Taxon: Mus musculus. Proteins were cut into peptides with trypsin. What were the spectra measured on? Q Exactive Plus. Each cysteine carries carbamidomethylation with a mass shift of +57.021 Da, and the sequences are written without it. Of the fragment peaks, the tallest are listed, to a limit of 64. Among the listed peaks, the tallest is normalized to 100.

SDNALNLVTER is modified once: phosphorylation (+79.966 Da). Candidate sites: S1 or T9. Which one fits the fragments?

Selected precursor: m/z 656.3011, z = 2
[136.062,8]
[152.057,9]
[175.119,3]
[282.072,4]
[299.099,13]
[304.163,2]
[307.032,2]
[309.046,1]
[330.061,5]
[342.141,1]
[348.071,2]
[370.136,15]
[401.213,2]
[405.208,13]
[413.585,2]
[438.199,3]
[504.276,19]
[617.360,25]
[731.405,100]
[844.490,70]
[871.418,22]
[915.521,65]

On the basis of y(6) at 731.405, y(7) at 844.490 and y(8) at 915.521, the site that fits is S1, not T9. The modification lies on S1, hence S[Phospho]DNALNLVTER.

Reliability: 99%
Peak annotations:
175.119 → y(1)
304.163 → y(2)
405.208 → y(3)
504.276 → y(4)
617.360 → y(5)
731.405 → y(6)
844.490 → y(7)
915.521 → y(8)
299.099 → b(3)-H3PO4
370.136 → b(4)-H3PO4